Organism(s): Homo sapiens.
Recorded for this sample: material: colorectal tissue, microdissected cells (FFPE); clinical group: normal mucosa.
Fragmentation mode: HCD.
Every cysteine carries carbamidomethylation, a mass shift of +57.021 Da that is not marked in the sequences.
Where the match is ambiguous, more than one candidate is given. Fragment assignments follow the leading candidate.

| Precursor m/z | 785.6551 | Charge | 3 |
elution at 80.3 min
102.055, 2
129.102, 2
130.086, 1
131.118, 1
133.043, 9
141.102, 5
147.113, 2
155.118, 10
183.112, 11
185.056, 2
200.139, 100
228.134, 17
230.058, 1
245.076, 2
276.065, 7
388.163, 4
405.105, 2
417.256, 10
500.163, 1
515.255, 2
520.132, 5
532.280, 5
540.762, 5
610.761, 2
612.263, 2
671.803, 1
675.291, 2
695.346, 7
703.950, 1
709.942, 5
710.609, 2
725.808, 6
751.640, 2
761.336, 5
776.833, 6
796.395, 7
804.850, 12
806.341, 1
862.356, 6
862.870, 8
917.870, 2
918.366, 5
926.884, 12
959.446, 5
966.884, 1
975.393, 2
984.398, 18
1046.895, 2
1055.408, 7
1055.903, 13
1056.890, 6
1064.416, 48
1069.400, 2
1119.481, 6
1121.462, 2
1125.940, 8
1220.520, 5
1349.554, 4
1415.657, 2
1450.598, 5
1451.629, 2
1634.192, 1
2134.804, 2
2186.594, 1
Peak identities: a2 200.139 | y17++ 1064.416 | y16++ 984.398 | b2 228.134 | y17-NH3++ 1055.903 | y13++ 804.850 | y15++ 926.884 | y3 417.256 | imm C(cam) 133.043 | y6 796.395 | int(CD) 276.065 | y5 695.346 | y17-H2O++ 1055.408 | y11++ 725.808 | y14++ 862.356 | y8 1119.481 | y12++ 761.336 | int(CDED) 520.132 | y15-NH3++ 918.366 | y7 959.446 | y4 532.280 | y9 1220.520 | y17+++ 709.942 | y11 1450.598 | y10 1349.554 | b3 388.163 | y10++ 675.291 | y15-H2O++ 917.870 | y1-H2O 129.102 | y16-H2O++ 975.393 | y1 147.113 | int(CDE) 405.105 | int(DE) 245.076 | imm E 102.055 | y9++ 610.761 | y4-NH3 515.255 | y1-NH3 130.086
Candidate sequences:
1. NICDEDSATETCYTYDRNK - confident
PTMs: only the fixed ones
Formula: C94H143N27O40S2
Calculated monoisotopic mass: 2353.9427 Da
Mass error: +0.3 ppm
Share of listed intensity explained: 79%
Bonds covered: 16 of 18
Taxon: Homo sapiens
Measured neutral mass: 2353.943 Da